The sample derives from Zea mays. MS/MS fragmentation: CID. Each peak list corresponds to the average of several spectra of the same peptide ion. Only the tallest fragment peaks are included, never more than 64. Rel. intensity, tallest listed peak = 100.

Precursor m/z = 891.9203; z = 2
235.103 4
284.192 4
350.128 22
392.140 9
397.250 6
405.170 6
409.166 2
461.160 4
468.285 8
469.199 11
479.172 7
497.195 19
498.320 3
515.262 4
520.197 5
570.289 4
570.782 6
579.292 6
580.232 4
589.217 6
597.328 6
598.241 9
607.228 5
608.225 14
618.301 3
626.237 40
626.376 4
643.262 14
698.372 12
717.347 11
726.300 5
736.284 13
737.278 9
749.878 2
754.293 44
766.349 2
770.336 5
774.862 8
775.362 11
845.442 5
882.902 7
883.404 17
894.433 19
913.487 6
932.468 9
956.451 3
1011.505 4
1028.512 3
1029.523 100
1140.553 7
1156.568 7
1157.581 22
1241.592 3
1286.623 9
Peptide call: SFDFEQPSFTEAHIK - 0.99
Theoretical neutral mass: 1781.8261 Da
Bond coverage: 11 of 14
Peak identities: y3 397.250, y4 468.285, y5 597.328, y6 698.372, y7 845.442, y8 932.468, y9 1029.523, y9^2 515.262, y10 1157.581, y10^2 579.292, y11 1286.623, y12^2 717.347, y13^2 774.862, b2 235.103, b3 350.128, b4 497.195, b5 626.237, b6 754.293, y9-H2O 1011.505, y10-NH3 1140.553, y10-H2O^2 570.289, y10-NH3^2 570.782, y13-NH3^2 766.349, b5-H2O 608.225, b6-H2O 736.284, a4 469.199, a5 598.241, a6 726.300, precursor-H2O^2 882.902, precursor-NH3^2 883.404, DFE internal 392.140, FEQ internal 405.170, DFEQ internal 520.197, b6-H2O isotope 737.278, y13^2 isotope 775.362